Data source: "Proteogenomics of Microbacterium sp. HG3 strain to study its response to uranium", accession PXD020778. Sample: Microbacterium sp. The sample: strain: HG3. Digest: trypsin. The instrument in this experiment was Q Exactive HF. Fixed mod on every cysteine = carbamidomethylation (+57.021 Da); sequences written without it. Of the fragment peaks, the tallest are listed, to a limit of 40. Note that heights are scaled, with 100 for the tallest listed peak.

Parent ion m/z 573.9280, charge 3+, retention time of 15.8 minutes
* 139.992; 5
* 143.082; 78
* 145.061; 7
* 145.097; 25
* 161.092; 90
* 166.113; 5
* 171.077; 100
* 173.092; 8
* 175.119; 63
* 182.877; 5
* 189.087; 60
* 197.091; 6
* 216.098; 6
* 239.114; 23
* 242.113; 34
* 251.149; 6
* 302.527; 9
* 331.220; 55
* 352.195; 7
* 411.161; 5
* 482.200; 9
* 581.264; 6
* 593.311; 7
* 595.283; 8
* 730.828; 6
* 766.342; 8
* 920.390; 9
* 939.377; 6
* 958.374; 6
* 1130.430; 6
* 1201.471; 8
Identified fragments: 175.12: y1 +R; 331.22: y2 +R; 166.11: y2²⁺; 593.31: y4 +FD; 730.83: y13²⁺; 766.34: y14²⁺ +A; 189.09: b2 +ST; 920.39: y8-NH3; 171.08: b2-H2O; 242.11: b3-H2O; 161.09: a2; 145.10: internal-TA-CO; 173.09: internal-TA; 239.11: internal-TH; 251.15: internal-HL; 352.20: internal-THL; 411.16: internal-GDTH
Likeliest peptide: STAGDTHLGGDDFDRR (prob. 90%)
Modified residues: none | Chemical formula: C69H106N24O28 | Precursor error: +0.8 ppm | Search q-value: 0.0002 | Precursor neutral mass: 1718.762 Da | Residues whose order the peaks leave open: S1-T2, G4-D12, F13-D14